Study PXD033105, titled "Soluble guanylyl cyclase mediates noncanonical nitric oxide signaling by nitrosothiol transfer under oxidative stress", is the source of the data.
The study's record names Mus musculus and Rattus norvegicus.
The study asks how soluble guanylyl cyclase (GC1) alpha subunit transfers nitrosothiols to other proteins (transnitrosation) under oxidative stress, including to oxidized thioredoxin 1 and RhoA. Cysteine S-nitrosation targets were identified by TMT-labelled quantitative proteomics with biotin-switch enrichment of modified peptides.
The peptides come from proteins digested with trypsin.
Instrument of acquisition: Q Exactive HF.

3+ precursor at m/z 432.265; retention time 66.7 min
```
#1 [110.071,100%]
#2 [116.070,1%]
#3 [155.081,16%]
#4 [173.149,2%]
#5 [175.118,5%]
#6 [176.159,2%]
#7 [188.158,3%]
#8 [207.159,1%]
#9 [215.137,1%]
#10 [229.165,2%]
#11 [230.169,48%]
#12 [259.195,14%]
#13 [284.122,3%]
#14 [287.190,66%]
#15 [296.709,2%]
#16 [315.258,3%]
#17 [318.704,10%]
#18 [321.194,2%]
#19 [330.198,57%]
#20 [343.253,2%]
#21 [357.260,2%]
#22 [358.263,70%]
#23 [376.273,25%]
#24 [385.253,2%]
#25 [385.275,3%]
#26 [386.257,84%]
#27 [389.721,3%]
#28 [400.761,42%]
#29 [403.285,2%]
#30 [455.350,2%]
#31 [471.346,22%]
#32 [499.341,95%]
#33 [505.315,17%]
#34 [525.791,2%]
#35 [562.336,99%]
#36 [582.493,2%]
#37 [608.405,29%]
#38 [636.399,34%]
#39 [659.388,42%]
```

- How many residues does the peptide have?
  8 amino acid residues.

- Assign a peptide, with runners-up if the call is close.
  (+229.16)-GVLHPGEK(+229.16)
Match confidence: high, 99%

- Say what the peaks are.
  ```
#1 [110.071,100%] imm. H
#2 [116.070,1%] unassigned
#3 [155.081,16%] internal PG
#4 [173.149,2%] unassigned
#5 [175.118,5%] unassigned
#6 [176.159,2%] unassigned
#7 [188.158,3%] unassigned
#8 [207.159,1%] unassigned
#9 [215.137,1%] unassigned
#10 [229.165,2%] unassigned
#11 [230.169,48%] tag ion
#12 [259.195,14%] a1
#13 [284.122,3%] internal PGE
#14 [287.190,66%] b1
#15 [296.709,2%] unassigned
#16 [315.258,3%] unassigned
#17 [318.704,10%] b4^2
#18 [321.194,2%] y4-H2O^2
#19 [330.198,57%] y4^2
#20 [343.253,2%] unassigned
#21 [357.260,2%] unassigned
#22 [358.263,70%] a2
#23 [376.273,25%] y1
#24 [385.253,2%] unassigned
#25 [385.275,3%] unassigned
#26 [386.257,84%] b2
#27 [389.721,3%] y5-H2O^2
#28 [400.761,42%] unassigned
#29 [403.285,2%] unassigned
#30 [455.350,2%] unassigned
#31 [471.346,22%] a3
#32 [499.341,95%] b3
#33 [505.315,17%] y2
#34 [525.791,2%] unassigned
#35 [562.336,99%] y3
#36 [582.493,2%] unassigned
#37 [608.405,29%] a4
#38 [636.399,34%] b4
#39 [659.388,42%] y4
```

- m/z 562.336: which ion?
  The ion y3 gives the peak at m/z 562.336; it corresponds to the last 3 residues (GEK), charge 1+.